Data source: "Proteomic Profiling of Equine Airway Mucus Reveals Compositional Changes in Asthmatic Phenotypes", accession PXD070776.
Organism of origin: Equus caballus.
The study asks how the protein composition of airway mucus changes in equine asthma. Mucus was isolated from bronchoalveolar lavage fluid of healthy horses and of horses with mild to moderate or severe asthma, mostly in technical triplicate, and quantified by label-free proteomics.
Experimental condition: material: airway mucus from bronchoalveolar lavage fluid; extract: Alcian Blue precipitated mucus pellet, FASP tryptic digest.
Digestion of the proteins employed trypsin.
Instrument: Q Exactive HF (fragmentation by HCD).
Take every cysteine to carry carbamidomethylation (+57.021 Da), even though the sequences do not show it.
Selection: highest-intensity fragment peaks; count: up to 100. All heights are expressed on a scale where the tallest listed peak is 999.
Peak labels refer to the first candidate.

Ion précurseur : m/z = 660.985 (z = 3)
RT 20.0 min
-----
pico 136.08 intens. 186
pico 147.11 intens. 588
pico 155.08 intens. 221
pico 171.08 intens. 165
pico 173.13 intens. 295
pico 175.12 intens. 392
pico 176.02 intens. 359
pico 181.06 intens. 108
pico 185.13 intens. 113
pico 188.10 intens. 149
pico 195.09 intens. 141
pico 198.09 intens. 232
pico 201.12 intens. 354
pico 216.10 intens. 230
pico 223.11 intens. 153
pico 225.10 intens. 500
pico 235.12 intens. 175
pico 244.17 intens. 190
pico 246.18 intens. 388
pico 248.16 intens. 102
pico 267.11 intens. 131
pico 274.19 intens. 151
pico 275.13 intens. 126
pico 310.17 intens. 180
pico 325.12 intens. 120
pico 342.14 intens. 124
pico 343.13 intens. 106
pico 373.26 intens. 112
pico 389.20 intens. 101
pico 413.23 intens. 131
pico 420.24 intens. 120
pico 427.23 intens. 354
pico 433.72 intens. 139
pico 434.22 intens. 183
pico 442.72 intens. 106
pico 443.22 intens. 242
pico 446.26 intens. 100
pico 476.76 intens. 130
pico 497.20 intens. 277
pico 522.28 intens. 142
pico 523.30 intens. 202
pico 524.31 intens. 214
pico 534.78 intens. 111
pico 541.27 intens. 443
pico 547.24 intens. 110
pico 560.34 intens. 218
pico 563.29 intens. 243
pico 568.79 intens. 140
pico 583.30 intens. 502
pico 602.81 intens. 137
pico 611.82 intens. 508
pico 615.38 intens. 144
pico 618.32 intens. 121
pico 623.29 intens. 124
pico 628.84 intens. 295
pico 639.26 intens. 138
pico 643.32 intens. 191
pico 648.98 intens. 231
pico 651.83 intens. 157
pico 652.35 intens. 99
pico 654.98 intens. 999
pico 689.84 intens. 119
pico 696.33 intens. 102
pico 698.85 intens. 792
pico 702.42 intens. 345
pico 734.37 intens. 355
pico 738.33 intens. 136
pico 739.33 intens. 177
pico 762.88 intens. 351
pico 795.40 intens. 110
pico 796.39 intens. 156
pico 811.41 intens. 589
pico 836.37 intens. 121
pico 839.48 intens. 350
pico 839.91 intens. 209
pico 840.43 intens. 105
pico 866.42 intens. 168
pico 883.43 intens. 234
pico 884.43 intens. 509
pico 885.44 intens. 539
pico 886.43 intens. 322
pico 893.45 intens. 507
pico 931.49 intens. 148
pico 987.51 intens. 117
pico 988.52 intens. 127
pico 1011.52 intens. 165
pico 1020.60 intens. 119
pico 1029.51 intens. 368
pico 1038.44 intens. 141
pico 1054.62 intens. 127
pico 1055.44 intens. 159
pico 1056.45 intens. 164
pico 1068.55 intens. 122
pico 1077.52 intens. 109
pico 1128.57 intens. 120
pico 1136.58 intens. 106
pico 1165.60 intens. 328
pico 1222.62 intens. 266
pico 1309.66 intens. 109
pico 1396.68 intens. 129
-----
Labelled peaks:
y1+ 175.12
a2+ 188.10
b2-H2O+ 198.09
b2+ 216.10
y2+ 274.19
b4-H2O+ 342.14
b4-NH3+ 343.13
y3+ 373.26
y7++ 420.24
b6-NH3+ 497.20
y10++ 534.78
y11++ 583.30
y12-H2O++ 602.81
y12++ 611.82
y5+ 615.38
p-H2O+++ 654.98
y14-H2O++ 689.84
y14++ 698.85
y6+ 702.42
y15++ 734.37
y16++ 762.88
y17++ 811.41
y7+ 839.48
y18++ 839.91
y19++ 883.43
y9+ 1011.52
y10+ 1068.55
y11+ 1165.60
y12+ 1222.62
y13+ 1309.66
y14+ 1396.68
Sequence: QSSGPGASSGPGGDHSELVVR 99%
Share of listed intensity explained: 39%
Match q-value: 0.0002
Protein's organism: Equus caballus